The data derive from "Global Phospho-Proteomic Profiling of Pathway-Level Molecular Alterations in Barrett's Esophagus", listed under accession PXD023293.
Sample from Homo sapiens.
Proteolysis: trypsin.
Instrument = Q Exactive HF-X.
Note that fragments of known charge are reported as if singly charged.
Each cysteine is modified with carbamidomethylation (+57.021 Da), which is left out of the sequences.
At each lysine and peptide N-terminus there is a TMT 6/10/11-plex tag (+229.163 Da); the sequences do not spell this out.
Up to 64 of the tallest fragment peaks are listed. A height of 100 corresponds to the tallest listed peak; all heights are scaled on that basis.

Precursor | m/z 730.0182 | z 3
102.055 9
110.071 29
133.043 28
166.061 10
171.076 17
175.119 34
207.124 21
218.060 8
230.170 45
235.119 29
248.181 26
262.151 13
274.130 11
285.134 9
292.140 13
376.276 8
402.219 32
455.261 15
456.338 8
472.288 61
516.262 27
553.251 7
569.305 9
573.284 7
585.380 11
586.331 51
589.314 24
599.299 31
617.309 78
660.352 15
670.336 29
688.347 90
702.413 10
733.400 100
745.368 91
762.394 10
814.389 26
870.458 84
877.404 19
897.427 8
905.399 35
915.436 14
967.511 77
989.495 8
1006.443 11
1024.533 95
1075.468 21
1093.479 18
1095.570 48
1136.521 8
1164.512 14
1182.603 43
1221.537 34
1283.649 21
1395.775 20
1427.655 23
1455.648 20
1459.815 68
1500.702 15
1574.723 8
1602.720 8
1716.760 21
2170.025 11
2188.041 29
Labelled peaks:
  175.119 y1
  262.151 y2
  472.288 y4
  586.331 y5
  733.400 y6
  870.458 y7
  967.511 y8
  1024.533 y9
  1095.570 y10
  1182.603 y11
  1283.649 y12
  1500.702 y14
  402.219 b2
  516.262 b3
  617.309 b4
  688.347 b5
  745.368 b6
  905.399 b7
  1006.443 b8
  1093.479 b9
  1164.512 b10
  1221.537 b11
  1455.648 b13
  1602.720 b14
  1716.760 b15
  455.261 y4-NH3
  569.305 y5-NH3
  599.299 b4-H2O
  670.336 b5-H2O
  1075.468 b9-H2O
  589.314 a4
  660.352 a5
  877.404 a7
  1136.521 a10
  1427.655 a13
  1574.723 a14
  2188.041 parent
  207.124 internal PH-CO
  218.060 internal GC
  235.119 internal PH
  285.134 internal HF
  292.140 internal GPH
  110.071 immonium H
  133.043 immonium C(cam)
  230.170 tag ion
Leading candidate: GDNTAGCTSAGPHFNPLSR
Probability correct: 99%
PTMs: only the fixed ones
Molecular formula: C88[13C]4H143N28[15N]O31S
Error: -0.1 ppm
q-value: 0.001
Measured neutral mass: 2187.033 Da
Order not fixed by the main ion series: G1-D2, P16-L17